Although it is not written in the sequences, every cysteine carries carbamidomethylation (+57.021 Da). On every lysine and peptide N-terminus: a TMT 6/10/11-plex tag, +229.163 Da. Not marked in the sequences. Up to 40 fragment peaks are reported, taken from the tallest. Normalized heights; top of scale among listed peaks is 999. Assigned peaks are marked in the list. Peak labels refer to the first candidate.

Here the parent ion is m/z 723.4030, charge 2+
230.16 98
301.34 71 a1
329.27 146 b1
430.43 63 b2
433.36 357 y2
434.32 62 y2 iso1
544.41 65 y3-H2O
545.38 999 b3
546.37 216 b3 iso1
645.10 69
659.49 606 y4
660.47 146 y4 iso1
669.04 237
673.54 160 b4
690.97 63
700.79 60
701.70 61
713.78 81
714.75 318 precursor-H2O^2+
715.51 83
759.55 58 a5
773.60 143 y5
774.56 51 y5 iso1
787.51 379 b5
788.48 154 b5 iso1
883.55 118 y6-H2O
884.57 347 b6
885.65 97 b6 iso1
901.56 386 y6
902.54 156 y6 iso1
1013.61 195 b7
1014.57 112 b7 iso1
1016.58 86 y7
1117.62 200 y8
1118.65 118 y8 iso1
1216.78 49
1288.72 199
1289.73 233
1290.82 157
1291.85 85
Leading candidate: VTDQNPEGK
Confidence: 99%
Modified residues: only the fixed ones; Molecular formula: C56[13C]8H106N14[15N]2O21; Calculated monoisotopic mass: 1444.7928 Da; Cleavages seen: 7 of 8; Neutral mass: 1444.791 Da; Residues the ladder does not order: G8-K9

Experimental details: This one is from Synechococcus elongatus PCC 7942 = FACHB-805. Peptides were produced with trypsin as the protease. The measurements used Orbitrap Fusion Lumos as the mass spectrometer and CID for fragmentation. Low-resolution MS/MS; allow 0.5 m/z on fragment masses.